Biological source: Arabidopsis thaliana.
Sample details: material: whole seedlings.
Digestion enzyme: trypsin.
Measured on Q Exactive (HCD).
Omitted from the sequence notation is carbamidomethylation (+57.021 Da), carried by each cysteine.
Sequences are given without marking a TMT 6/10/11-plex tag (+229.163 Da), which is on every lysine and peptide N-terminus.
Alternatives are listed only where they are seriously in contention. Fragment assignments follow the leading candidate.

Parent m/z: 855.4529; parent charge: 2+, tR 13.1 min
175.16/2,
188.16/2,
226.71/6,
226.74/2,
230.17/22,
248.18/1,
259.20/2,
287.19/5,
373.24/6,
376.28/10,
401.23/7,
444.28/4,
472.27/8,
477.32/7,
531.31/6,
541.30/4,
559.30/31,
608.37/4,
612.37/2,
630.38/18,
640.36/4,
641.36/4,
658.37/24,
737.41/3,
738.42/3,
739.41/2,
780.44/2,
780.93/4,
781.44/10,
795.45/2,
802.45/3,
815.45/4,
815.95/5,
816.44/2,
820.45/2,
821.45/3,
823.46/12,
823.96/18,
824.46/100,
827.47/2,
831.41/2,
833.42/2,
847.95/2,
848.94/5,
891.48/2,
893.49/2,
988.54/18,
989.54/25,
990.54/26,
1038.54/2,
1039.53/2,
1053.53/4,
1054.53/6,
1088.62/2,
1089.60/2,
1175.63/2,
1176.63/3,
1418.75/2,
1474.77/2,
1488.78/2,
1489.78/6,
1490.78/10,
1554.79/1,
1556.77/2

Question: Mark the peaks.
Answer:
  230.17 whole tag
  259.20 a1
  287.19 b1
  373.24 a2
  376.28 y1
  401.23 b2
  444.28 a3
  472.27 b3
  477.32 y2
  531.31 a4
  541.30 b4-18
  559.30 b4
  608.37 y3
  630.38 a5
  640.36 b5-18
  658.37 b5
  737.41 y4
  820.45 y5-64
  823.46 precursor-64(2+)
  823.96 precursor-64(2+) M+1
  891.48 y6-64
  988.54 y7-64
  1038.54 b9-64
  1039.53 b9-64 M+1

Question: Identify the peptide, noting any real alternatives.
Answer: GNASVPAM[Oxidation]EMTK
Conf.: strong, 90%